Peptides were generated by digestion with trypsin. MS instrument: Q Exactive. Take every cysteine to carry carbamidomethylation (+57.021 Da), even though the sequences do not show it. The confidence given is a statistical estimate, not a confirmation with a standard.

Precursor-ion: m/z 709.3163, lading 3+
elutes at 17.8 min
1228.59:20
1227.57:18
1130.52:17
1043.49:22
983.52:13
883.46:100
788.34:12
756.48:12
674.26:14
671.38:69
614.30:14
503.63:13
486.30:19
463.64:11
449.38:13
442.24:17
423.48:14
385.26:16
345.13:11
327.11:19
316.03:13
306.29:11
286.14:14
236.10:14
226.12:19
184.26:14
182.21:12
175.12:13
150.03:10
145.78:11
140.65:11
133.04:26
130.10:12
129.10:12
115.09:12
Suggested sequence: VNCDQGPQPSCPDGQTPLR, probability 99%
Modified residues: only the fixed ones
Elemental formula: C85H136N28O32S2
Precursor error: -2.2 ppm
Matched intensity: 61%
Bonds covered: 9 of 18
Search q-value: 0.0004
Stretches of unproven order: V1-G6, P7-Q8, P12-D13, G14-Q15, P17-L18
Annotation: 883.46 is y8, 671.38 is y6, 133.04 is immonium C(cam), 1043.49 is y9, 327.11 is internal PSC-18, 486.30 is y4, 226.12 is internal PQ, 1227.57 is y11, 1130.52 is y10, 442.24 is y8^2+, 385.26 is y3, 674.26 is b6, 614.30 is y11^2+, 175.12 is y1, 345.13 is internal PSC